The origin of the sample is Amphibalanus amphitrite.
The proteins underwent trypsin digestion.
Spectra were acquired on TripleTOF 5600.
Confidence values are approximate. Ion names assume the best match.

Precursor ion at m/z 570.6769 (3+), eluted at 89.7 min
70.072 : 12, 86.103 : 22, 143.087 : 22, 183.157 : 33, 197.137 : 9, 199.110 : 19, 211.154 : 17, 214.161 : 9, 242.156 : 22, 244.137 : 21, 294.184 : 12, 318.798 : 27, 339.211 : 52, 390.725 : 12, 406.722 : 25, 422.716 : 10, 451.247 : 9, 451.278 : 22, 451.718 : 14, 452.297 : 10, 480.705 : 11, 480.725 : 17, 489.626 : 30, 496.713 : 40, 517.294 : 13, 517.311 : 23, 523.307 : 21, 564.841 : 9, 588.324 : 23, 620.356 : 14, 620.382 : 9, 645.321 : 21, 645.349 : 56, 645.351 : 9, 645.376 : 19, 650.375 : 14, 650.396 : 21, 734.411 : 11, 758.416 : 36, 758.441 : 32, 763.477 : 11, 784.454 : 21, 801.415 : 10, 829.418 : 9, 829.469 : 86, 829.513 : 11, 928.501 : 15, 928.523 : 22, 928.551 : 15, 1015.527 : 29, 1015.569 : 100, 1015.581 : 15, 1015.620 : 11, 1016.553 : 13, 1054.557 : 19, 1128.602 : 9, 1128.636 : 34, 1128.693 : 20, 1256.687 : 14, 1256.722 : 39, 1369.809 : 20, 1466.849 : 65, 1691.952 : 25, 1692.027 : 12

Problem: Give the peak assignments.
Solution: [(451.278, "y3 +LYR"), (588.324, "y4 +H"), (645.349, "y5 +G"), (758.441, "y6 +L"), (829.469, "y7 +A"), (928.523, "y8 +V"), (1015.569, "y9 +S"), (1128.636, "y10 +I"), (564.841, "y10^2+"), (1256.722, "y11 +Q"), (1369.809, "y12 +L"), (1466.849, "y13 +P"), (489.626, "y13^3+"), (784.454, "y14^2+ +T"), (523.307, "y14^3+"), (143.087, "b2 +AA"), (244.137, "b3 +T"), (406.722, "y7-NH3^2+"), (620.356, "y11-NH3^2+"), (199.110, "int. TP")]

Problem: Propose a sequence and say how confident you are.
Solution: AATPLQISVALGHLYR (confident, 99%)